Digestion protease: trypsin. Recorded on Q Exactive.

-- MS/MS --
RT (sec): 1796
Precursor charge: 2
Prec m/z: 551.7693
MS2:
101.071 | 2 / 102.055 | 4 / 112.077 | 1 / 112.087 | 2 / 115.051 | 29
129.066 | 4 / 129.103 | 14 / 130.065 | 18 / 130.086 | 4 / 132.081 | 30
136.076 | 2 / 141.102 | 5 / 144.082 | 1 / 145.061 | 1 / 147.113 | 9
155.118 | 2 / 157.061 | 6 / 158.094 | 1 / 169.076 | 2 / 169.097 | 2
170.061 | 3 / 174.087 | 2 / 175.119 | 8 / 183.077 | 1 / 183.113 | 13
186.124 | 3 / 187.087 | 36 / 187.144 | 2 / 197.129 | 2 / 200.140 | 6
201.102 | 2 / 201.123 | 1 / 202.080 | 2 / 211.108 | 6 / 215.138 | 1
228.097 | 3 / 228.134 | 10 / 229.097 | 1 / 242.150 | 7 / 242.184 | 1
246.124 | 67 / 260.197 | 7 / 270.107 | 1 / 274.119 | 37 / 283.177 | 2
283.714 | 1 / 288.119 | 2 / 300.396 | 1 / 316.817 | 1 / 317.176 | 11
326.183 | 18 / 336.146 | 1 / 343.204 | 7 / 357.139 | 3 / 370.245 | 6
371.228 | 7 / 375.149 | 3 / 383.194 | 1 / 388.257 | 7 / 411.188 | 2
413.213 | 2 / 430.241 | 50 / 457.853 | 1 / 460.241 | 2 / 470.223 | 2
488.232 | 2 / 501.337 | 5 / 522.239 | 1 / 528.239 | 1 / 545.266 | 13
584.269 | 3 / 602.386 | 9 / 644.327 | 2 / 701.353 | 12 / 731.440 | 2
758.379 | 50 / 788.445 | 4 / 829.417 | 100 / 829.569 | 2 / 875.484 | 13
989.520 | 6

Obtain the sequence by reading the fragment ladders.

Precursor m/z 551.7693, charge 2+, neutral mass 1101.524 Da.

y-ion series, C-terminus onward, starting at 19.018 (water plus a proton):
y1 175.119: +156.101 = R
y3 343.204: +168.085 = possibly A + P
y4 430.241: +87.037 = S
y5 545.266: +115.025 = D
y6 644.327: +99.061 = V
y7 701.353: +57.026 = G
y8 758.379: +57.026 = G
y9 829.417: +71.038 = A
Last y -> MH+ (whole peptide): 273.11 = possibly C(+57.02) + L/I, or S + W

Combined: {273.11}AGGVDS{168.085}R. These steps give only the mass of each gap.

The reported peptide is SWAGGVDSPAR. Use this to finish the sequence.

273.11: SW, 273.111 by calculation
168.085: PA, 168.090 by calculation
Total: 1101.520 Da calculated, 1101.524 Da from the precursor.

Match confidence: 0.99
Ions assigned: int AG-CO 101.07, imm(R-NH3) 112.09, int GG 115.05, int AG 129.07, int PA-CO 141.10, y1-NH3+ 158.09, int PA 169.10, y1+ 175.12, a2+ 246.12, b2+ 274.12, y3-NH3+ 326.18, y3+ 343.20, y4-NH3+ 413.21, y4+ 430.24, y5-NH3+ 528.24, y5+ 545.27, y6+ 644.33, y7+ 701.35, y8+ 758.38, y9+ 829.42